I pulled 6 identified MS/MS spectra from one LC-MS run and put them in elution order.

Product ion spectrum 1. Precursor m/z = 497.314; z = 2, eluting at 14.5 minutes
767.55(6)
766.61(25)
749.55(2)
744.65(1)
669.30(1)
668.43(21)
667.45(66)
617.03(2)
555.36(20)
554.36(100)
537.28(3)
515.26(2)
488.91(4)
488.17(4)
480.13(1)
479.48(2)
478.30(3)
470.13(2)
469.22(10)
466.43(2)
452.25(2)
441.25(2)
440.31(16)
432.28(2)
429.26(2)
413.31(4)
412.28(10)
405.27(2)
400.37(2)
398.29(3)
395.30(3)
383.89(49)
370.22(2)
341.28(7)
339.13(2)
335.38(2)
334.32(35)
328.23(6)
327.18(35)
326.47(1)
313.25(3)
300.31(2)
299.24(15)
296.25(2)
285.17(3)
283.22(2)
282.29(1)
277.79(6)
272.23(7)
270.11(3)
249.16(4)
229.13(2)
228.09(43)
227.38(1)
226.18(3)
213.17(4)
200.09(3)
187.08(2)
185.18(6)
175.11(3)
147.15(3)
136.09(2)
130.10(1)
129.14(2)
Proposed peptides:
1. GGIVLGPKPR | 99%
Protein: Large ribosomal subunit protein uL4 (rplD, B8I7Y0)
Order taken from the database: G1-I3, G6-K8
Peaks accounted for: 175.11 -> y1; 200.09 -> a3; 228.09 -> b3; 272.23 -> y2; 277.79 -> y5++; 299.24 -> a4; 327.18 -> b4; 334.32 -> y6++; 383.89 -> y7++; 412.28 -> a5; 440.31 -> b5; 441.25 -> b5 isotope; 469.22 -> y9++ or a6; 537.28 -> y5-NH3; 554.36 -> y5; 555.36 -> y5 isotope; 667.45 -> y6; 668.43 -> y6 isotope; 766.61 -> y7; 767.55 -> y7 isotope

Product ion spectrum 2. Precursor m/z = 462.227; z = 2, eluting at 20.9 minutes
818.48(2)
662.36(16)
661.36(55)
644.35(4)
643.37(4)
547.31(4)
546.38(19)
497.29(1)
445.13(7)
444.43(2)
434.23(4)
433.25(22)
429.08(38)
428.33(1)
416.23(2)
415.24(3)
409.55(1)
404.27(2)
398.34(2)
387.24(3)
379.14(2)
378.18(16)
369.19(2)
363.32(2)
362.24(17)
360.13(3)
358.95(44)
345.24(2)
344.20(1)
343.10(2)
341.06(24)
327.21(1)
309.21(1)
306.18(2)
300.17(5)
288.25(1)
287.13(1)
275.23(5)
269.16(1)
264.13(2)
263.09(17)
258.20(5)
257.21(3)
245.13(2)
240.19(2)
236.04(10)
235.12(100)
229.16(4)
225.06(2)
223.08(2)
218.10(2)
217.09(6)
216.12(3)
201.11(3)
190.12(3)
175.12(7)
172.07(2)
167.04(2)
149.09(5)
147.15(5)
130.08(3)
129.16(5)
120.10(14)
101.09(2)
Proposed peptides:
1. DFDLASQK | 99%
Protein: Methyl-coenzyme M reductase subunit alpha (mcrA, F4BXY1)
Order taken from the database: D1-F2
Peaks accounted for: 120.10 -> F immonium; 129.16 -> y1-H2O; 147.15 -> y1; 235.12 -> a2; 245.13 -> b2-H2O; 257.21 -> y2-H2O; 258.20 -> y2-NH3; 263.09 -> b2; 275.23 -> y2; 362.24 -> y3; 363.32 -> y3 isotope; 378.18 -> b3; 379.14 -> b3 isotope; 415.24 -> y4-H2O; 433.25 -> y4; 434.23 -> y4 isotope; 546.38 -> y5; 547.31 -> y5 isotope; 643.37 -> y6-H2O; 644.35 -> y6-NH3; 661.36 -> y6; 662.36 -> y6 isotope

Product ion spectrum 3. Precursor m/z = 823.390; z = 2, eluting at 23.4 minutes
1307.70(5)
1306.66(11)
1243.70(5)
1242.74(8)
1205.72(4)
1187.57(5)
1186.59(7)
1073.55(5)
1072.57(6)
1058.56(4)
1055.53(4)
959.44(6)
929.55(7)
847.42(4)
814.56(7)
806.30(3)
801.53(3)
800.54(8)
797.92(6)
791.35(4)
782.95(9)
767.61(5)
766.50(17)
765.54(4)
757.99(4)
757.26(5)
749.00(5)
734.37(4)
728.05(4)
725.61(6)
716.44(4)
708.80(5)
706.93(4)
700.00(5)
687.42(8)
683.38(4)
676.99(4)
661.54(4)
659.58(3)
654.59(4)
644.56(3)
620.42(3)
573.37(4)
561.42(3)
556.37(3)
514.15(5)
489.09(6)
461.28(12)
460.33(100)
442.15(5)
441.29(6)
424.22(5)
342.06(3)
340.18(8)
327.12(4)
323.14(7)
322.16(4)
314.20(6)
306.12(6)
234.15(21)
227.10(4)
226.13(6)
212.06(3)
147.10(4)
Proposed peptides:
1. NPQTM(ox)EEINIPESK | 99%
Protein: Histone family protein DNA-binding protein (Ccel_3085, B8I051)
Order taken from the database: P11-E12
Peaks accounted for: 147.10 -> y1; 212.06 -> b2; 234.15 -> y2; 322.16 -> b3-H2O; 323.14 -> b3-NH3; 340.18 -> b3; 424.22 -> b4-NH3; 441.29 -> b4; 460.33 -> y4; 461.28 -> y4 isotope; 556.37 -> y5-NH3; 573.37 -> y5; 687.42 -> y6; 766.50 -> y13++; 800.54 -> y7; 801.53 -> y7 isotope; 814.56 -> precursor-H2O++; 929.55 -> y8; 959.44 -> b8; 1055.53 -> b9-H2O; 1058.56 -> y9; 1073.55 -> b9; 1186.59 -> b10; 1205.72 -> y10; 1306.66 -> y11; 1307.70 -> y11 isotope

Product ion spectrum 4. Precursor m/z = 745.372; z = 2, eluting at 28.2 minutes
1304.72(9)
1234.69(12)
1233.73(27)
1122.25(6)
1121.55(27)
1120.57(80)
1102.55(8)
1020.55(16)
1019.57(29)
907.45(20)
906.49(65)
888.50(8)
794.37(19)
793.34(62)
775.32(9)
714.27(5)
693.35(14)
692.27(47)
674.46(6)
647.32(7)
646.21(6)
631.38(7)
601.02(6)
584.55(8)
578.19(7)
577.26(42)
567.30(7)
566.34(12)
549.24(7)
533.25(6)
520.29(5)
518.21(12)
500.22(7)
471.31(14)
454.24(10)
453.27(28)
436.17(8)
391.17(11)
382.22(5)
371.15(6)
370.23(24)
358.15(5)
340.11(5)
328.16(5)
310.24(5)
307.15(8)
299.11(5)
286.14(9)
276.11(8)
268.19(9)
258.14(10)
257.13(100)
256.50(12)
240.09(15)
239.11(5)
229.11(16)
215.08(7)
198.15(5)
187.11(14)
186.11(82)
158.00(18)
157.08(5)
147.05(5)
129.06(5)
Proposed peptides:
1. NAAITIITDGEDEK | 99%
Protein: Phosphocarrier, HPr family (Ccel_0806, B8I8F1)
Order taken from the database: N1-A2
Peaks accounted for: 129.06 -> y1-H2O; 147.05 -> y1; 158.00 -> a2; 186.11 -> b2; 229.11 -> a3; 239.11 -> b3-H2O; 240.09 -> b3-NH3; 257.13 -> b3; 276.11 -> y2; 370.23 -> b4; 371.15 -> b4 isotope; 391.17 -> y3; 453.27 -> b5-H2O; 471.31 -> b5; 520.29 -> y4; 566.34 -> b6-H2O; 577.26 -> y5; 578.19 -> y5 isotope; 584.55 -> b6; 692.27 -> y6; 693.35 -> y6 isotope; 775.32 -> y7-H2O; 793.34 -> y7; 794.37 -> y7 isotope; 888.50 -> y8-H2O; 906.49 -> y8; 907.45 -> y8 isotope; 1019.57 -> y9; 1020.55 -> y9 isotope; 1102.55 -> y10-H2O; 1120.57 -> y10; 1121.55 -> y10 isotope; 1233.73 -> y11; 1234.69 -> y11 isotope; 1304.72 -> y12

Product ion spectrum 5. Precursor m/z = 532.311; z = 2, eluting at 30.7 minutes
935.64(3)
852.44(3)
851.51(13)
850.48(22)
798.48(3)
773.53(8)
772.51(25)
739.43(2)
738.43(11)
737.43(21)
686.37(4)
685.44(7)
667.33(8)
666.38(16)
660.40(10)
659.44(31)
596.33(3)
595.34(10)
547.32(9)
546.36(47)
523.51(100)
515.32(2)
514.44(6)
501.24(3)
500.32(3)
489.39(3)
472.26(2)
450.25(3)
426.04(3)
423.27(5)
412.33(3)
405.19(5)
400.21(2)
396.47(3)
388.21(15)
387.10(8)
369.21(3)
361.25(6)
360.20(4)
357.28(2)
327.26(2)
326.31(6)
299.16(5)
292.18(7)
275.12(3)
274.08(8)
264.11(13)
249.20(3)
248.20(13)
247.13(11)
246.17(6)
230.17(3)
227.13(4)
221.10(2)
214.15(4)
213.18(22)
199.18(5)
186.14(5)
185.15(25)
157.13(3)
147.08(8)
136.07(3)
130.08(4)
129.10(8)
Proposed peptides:
1. QYLLGQITK | 99%
Order taken from the database: none
Peaks accounted for: 129.10 -> y1-H2O; 136.07 -> Y immonium; 147.08 -> y1; 230.17 -> y2-H2O; 248.20 -> y2; 264.11 -> a2; 274.08 -> b2-H2O; 292.18 -> b2; 361.25 -> y3; 388.21 -> b3-NH3; 405.19 -> b3; 472.26 -> y4-NH3; 489.39 -> y4; 500.32 -> b4-H2O; 523.51 -> precursor-H2O++; 546.36 -> y5; 547.32 -> y5 isotope; 659.44 -> y6; 660.40 -> y6 isotope; 685.44 -> b6-H2O; 772.51 -> y7; 773.53 -> y7 isotope; 798.48 -> b7-H2O; 935.64 -> y8

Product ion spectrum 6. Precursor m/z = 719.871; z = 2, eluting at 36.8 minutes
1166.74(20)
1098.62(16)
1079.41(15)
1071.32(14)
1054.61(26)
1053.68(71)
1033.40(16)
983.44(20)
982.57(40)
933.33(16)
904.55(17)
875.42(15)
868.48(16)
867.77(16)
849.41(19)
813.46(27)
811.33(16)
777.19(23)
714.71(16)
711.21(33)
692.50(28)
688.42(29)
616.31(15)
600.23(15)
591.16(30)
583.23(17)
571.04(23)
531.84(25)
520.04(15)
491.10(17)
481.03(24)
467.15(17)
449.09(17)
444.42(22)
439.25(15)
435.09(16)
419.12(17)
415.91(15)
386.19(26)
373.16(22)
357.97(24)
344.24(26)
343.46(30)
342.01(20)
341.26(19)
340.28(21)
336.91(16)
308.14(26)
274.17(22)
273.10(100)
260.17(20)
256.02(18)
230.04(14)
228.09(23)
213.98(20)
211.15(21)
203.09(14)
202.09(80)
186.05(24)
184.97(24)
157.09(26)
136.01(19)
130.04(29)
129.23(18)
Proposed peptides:
1. SNAIANGGYSMLIK | 99%
Protein: Platelet-activating factor acetylhydrolase plasma/intracellular isoform II (Ccel_2227, B8I4R5)
Order taken from the database: S1-N2, G8-Y9, S10-M11, I13-K14
Peaks accounted for: 130.04 -> y1-NH3; 136.01 -> Y immonium; 184.97 -> b2-NH3; 202.09 -> b2; 256.02 -> b3-NH3; 260.17 -> y2; 273.10 -> b3; 373.16 -> y3; 386.19 -> b4; 439.25 -> b5-H2O; 591.16 -> y5; 711.21 -> precursor-H2O++; 811.33 -> y7; 868.48 -> y8; 982.57 -> y9; 983.44 -> y9 isotope; 1053.68 -> y10; 1054.61 -> y10 isotope; 1166.74 -> y11

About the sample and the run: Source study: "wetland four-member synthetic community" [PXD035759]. Recorded for this sample: organism: Ruminiclostridium cellulolyticum + Desulfovibrio vulgaris + Methanospirillum hungatei + Methanosaeta concilii; strain: H10 + Hildenborough + JF-1 + GP6; material: cells (quad-culture cell pellet); medium: modified VM medium with 10 g/L cellulose. Digestion was done with trypsin. Spectra were acquired by HCD fragmentation; the instrument was LTQ Orbitrap Elite. Fragment masses are of low resolution, good to about 0.5 m/z.